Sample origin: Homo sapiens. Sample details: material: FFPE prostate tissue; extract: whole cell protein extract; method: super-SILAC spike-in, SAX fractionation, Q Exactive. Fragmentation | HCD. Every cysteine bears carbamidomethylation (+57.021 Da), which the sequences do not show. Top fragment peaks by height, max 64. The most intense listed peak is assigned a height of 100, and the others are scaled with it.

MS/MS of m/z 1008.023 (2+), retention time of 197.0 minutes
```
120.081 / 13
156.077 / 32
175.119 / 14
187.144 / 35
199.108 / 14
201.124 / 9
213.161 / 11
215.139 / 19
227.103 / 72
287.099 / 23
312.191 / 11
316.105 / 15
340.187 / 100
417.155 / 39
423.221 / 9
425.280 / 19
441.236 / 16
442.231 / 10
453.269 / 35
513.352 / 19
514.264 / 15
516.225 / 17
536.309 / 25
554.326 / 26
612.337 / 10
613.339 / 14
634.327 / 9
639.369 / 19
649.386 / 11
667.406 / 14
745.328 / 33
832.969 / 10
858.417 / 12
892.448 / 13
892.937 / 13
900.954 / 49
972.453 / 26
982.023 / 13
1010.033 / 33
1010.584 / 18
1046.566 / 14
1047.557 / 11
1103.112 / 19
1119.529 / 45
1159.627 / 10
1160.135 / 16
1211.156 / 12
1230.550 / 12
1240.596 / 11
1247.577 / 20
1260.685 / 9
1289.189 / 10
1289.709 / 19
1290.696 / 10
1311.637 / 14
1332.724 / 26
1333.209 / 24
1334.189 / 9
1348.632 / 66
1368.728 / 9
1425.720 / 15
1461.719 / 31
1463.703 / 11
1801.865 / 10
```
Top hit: TLPELITQFNLTQVTCH, probability 99%
PTMs: only the fixed ones
Chemical formula: C89H143N23O28S
Matched intensity: 62%
Bond coverage: 14 of 16
Protein: Nondiscriminating glutamyl-tRNA synthetase EARS2, mitochondrial (EARS2, Q5JPH6)
Protein's organism: Homo sapiens
Neutral mass: 2014.031 Da
Order not fixed by the main ion series: T1-L2, T12-Q13
Peak annotations: 340.187 (LPE internal), 227.103 (PE internal), 1348.632 (y11), 900.954 (y15 2+), 1119.529 (y9), 417.155 (y3), 453.269 (LPEL internal), 187.144 (a2), 745.328 (y6), 156.077 (y1), 1461.719 (y12), 554.326 (b5), 972.453 (y8), 536.309 (b5-H2O), 1247.577 (y10), 215.139 (b2), 516.225 (y4), 441.236 (b4), 316.105 (y2), 199.108 (PE-CO internal), 667.406 (b6), 892.448 (y15-NH3 2+), 120.081 (imm. F), 858.417 (y7), 1230.550 (y10-NH3), 312.191 (b3), 649.386 (b6-H2O), 423.221 (b4-H2O), 201.124 (VT internal)